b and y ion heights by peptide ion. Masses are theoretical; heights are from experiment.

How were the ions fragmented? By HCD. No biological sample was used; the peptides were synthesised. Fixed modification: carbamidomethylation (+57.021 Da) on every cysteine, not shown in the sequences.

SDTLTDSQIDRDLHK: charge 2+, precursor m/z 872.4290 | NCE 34
    147.113|559 "y1"
    203.066|636 "b2"
    284.172|430 "y2"
    304.114|999 "b3"
    397.256|111 "y3"
    417.198|129 "b4"
    668.384|396 "y5"
    771.400|205 "y13²⁺"
    783.411|165 "y6"
    896.495|430 "y7"
    1024.553|124 "y8"
    1111.585|728 "y9"
    1226.612|409 "y10"
    1327.660|471 "y11"
    1347.602|591 "b12"

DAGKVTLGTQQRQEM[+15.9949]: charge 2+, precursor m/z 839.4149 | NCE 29
    166.053|52 "y1"
    187.071|61 "b2"
    244.093|51 "b3"
    295.096|31 "y2"
    372.188|526 "b4"
    423.154|28 "y3"
    471.256|938 "b5"
    572.304|325 "b6"
    579.255|113 "y4"
    628.341|29 "b12²⁺"
    653.825|11 "y11²⁺"
    685.388|386 "b7"
    692.371|106 "b13²⁺"
    707.314|145 "y5"
    717.872|190 "y12²⁺"
    742.409|83 "b8"
    746.383|347 "y13²⁺"
    756.892|474 "b14²⁺"
    781.901|455 "y14²⁺"
    835.373|149 "y6"
    843.457|55 "b9"
    936.420|188 "y7"
    971.516|45 "b10"
    993.442|999 "y8"
    1099.574|39 "b11"
    1106.526|358 "y9"
    1207.574|848 "y10"
    1255.675|36 "b12"
    1306.642|336 "y11"
    1383.734|13 "b13"

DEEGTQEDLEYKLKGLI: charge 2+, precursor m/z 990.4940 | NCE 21
    245.077|38 "b2"
    374.119|41 "b3"
    430.302|194 "y4"
    532.189|71 "b5"
    543.386|110 "y5"
    660.247|85 "b6"
    671.481|136 "y6"
    724.903|45 "y12²⁺"
    775.427|79 "y13²⁺"
    789.290|98 "b7"
    803.938|288 "y14²⁺"
    834.545|147 "y7"
    839.894|380 "b14²⁺"
    868.459|346 "y15²⁺"
    904.317|131 "b8"
    924.947|999 "b16²⁺"
    932.981|293 "y16²⁺"
    963.587|101 "y8"
    1017.401|63 "b9"
    1076.671|99 "y9"
    1146.443|104 "b10"
    1191.698|75 "y10"
    1320.741|49 "y11"

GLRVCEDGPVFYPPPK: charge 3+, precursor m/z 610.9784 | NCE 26
    147.113|28 "y1"
    171.113|13 "b2"
    219.639|26 "y4²⁺"
    244.166|74 "y2"
    301.171|26 "y5²⁺"
    327.214|46 "b3"
    341.218|259 "y3"
    358.181|24 "b6²⁺"
    374.705|27 "y6²⁺"
    415.695|36 "b7²⁺"
    426.282|34 "b4"
    438.271|999 "y4"
    444.206|84 "b8²⁺"
    472.766|350 "y8²⁺"
    492.732|235 "b9²⁺"
    501.276|53 "y9²⁺"
    542.266|134 "b10²⁺"
    586.313|89 "b5"
    601.334|367 "y5"
    615.800|68 "b11²⁺"
    697.332|27 "b12²⁺"
    715.356|92 "b6"
    748.403|698 "y6"
    794.385|25 "b14²⁺"
    830.383|222 "b7"
    830.911|25 "y14²⁺"
    847.471|207 "y7"
    887.404|647 "b8"
    944.524|136 "y8"
    1001.545|60 "y9"
    1083.525|164 "b10"
    1116.572|28 "y10"
    1230.594|64 "b11"

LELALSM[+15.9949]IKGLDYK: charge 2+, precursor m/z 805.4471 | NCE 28
    147.113|164 "y1"
    243.134|503 "b2"
    310.176|999 "y2"
    356.218|339 "b3"
    425.203|142 "y3"
    427.255|399 "b4"
    535.781|41 "y9²⁺"
    538.287|29 "y4"
    540.339|104 "b5"
    592.323|97 "y10²⁺"
    595.309|269 "y5"
    627.371|35 "b6"
    627.842|191 "y11²⁺"
    650.863|11 "b12²⁺"
    684.384|566 "y12²⁺"
    723.404|177 "y6"
    748.905|128 "y13²⁺"
    774.407|92 "b7"
    836.488|105 "y7"
    887.491|80 "b8"
    983.523|113 "y8"
    1015.586|29 "b9"
    1070.555|515 "y9"
    1072.607|33 "b10"
    1183.639|303 "y10"
    1185.691|74 "b11"
    1254.676|186 "y11"
    1300.718|475 "b12"
    1367.760|76 "y12"
    1463.781|36 "b13"

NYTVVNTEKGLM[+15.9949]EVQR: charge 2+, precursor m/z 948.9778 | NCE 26
    175.119|225 "y1"
    278.114|689 "b2"
    303.178|184 "y2"
    379.161|294 "b3"
    478.230|556 "b4"
    577.298|162 "b5"
    678.324|211 "y5"
    710.367|201 "y12²⁺"
    759.901|168 "y13²⁺"
    810.425|772 "y14²⁺"
    848.429|999 "y7"
    976.524|688 "y8"
    1105.567|210 "y9"
    1106.548|206 "b10"
    1206.615|269 "y10"
    1320.658|706 "y11"
    1419.726|253 "y12"

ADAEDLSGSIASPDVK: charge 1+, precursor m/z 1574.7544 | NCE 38
    147.113|214 "y1"
    187.071|336 "b2"
    246.181|918 "y2"
    258.108|320 "b3"
    361.208|189 "y3"
    387.151|263 "b4"
    458.261|999 "y4"
    502.178|447 "b5"
    545.293|466 "y5"
    615.262|219 "b6"
    616.330|250 "y6"
    759.316|111 "b8"
    846.348|125 "b9"